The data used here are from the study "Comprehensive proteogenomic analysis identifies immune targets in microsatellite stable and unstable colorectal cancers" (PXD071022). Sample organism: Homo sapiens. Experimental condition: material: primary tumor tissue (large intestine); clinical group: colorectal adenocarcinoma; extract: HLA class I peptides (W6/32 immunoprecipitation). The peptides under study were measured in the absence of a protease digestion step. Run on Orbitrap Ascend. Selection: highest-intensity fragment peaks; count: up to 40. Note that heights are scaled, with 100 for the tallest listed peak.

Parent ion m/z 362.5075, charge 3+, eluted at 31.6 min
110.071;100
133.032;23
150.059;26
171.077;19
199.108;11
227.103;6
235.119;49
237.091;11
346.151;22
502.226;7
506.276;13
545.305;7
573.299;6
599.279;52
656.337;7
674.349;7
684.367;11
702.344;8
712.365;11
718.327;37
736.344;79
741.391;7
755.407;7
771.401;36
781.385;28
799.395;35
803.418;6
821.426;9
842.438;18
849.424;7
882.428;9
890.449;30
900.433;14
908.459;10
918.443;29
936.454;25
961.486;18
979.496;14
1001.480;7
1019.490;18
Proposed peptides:
* HPESERISM (99%)
Modified residues: none
Theoretical neutral mass: 1084.4971 Da
Matched intensity: 60%
Cleavages seen: 5 of 8
From protein: Spectrin beta chain, non-erythrocytic 1 (SPTBN1, Q01082)
Residues: 1663-1671
Protein's organism: Homo sapiens
Precursor neutral mass: 1084.501 Da
Peak labels: 110.071 [imm H] | 736.344 [b6] | 599.279 [internal-PESER] | 235.119 [b2] | 718.327 [b6-H2O] | 918.443 [b8-H2O] | 150.059 [y1] | 936.454 [b8] | 346.151 [b3-H2O] | 506.276 [y4] | 712.365 [internal-PESERI] | 199.108 [internal-PE-CO] | 237.091 [y2] | 908.459 [a8] | 821.426 [a7] | 849.424 [b7] | 502.226 [internal-ESER] | 227.103 [internal-PE]